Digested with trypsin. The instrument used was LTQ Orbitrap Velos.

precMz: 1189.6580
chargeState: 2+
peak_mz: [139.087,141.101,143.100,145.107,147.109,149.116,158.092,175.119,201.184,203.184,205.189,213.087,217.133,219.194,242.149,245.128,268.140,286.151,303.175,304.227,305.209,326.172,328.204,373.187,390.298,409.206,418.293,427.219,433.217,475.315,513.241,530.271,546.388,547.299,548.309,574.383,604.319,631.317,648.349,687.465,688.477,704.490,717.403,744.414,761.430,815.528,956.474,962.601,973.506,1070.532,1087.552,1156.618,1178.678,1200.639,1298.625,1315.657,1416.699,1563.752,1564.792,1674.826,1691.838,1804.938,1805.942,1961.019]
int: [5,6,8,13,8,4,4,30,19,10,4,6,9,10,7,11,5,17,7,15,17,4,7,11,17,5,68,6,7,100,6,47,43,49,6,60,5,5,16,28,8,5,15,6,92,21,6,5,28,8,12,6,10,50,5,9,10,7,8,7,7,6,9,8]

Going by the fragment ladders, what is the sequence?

Charge 2+ and m/z 1189.6580 put the neutral mass of the precursor at 2377.301 Da.

y series, read from the C-terminus, beginning at water plus a proton (19.018):
y1 175.119: +156.101 = R
y2 303.175: +128.056 = Q
y4 547.299: +244.124 = possibly F + P, or L/I + M
y5 648.349: +101.050 = T
y6 761.430: +113.081 = L/I
y8 973.506: +212.076 = possibly D + P
y9 1087.552: +114.046 = N
y10 1200.639: +113.087 = L/I
y11 1315.657: +115.018 = D
y12 1416.699: +101.042 = T
y13 1563.752: +147.053 = F
Mass difference, last y ion to MH+: 814.56 = a gap of unknown composition

The b ions, taken from the N-terminus, build up from a proton (1.007):
b1 418.293: +417.286 = L/I with the terminal +304.21
b2 475.315: +57.022 = G
b3 574.383: +99.068 = V
b4 687.465: +113.082 = L/I
b5 815.528: +128.063 = Q
b6 962.601: +147.073 = F
b8 1178.678: +216.077 = possibly D + T, or E + S

So far the sequence reads [iTRAQ8plex]-LGVLQFTDLN<gap 212.076>LT<gap 244.124>QR, with masses in place of the unread parts. Mass does not tell L from I, so L stands for either.

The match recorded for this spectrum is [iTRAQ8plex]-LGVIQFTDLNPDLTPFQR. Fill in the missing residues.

PD weighs 212.080, for the gap of 212.076.
PF weighs 244.121, for the gap of 244.124.
Its calculated mass is 2377.295 Da, and the precursor gives 2377.301.

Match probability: 99%
Identified fragments: 175.119 is y1; 303.175 is y2; 547.299 is y4; 648.349 is y5; 761.430 is y6; 973.506 is y8; 1087.552 is y9; 1200.639 is y10; 1315.657 is y11; 1416.699 is y12; 1563.752 is y13; 1691.838 is y14; 1804.938 is y15; 1961.019 is y17; 418.293 is b1; 475.315 is b2; 574.383 is b3; 687.465 is b4; 815.528 is b5; 962.601 is b6; 1178.678 is b8; 158.092 is y1-NH3; 286.151 is y2-NH3; 433.217 is y3-NH3; 530.271 is y4-NH3; 631.317 is y5-NH3; 744.414 is y6-NH3; 956.474 is y8-NH3; 1070.532 is y9-NH3; 1298.625 is y11-NH3; 1674.826 is y14-NH3; 390.298 is a1; 546.388 is a3; 213.087 is internal-PD; 217.133 is internal-PF-CO; 242.149 is internal-IQ; 245.128 is internal-PF; 326.172 is internal-PDL; 373.187 is internal-PFQ; 427.219 is internal-PDLT; 1805.942 is y15 13C